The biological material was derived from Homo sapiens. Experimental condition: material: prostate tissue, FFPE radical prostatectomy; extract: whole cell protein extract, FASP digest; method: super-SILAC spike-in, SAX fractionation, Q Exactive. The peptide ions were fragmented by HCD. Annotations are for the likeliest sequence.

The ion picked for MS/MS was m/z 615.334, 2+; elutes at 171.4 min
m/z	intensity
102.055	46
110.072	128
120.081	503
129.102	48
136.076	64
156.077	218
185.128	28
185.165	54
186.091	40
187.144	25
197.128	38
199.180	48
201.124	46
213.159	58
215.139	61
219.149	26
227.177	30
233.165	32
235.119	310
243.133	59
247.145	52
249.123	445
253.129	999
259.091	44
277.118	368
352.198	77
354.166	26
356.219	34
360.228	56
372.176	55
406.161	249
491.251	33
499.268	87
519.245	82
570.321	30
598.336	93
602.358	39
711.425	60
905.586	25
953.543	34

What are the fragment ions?
156.077,y1
253.129,y2
352.198,y3
499.268,y4
598.336,y5
711.425,y6
953.543,y8
277.118,b2
406.161,b3
519.245,b4
235.119,y2-H2O
249.123,a2
491.251,a4
185.165,int. LV-CO
197.128,int. VP
199.180,int. LL-CO
213.159,int. LV
215.139,int. EL-CO
219.149,int. VF-CO
227.177,int. LL
243.133,int. EL
247.145,int. VF
259.091,int. EE
354.166,int. EEL-H2O
356.219,int. ELL
360.228,int. LVF
372.176,int. EEL
102.055,imm E
110.072,imm H
120.081,imm F

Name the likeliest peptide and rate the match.
* FEELLVFVPH (prob. 0.99)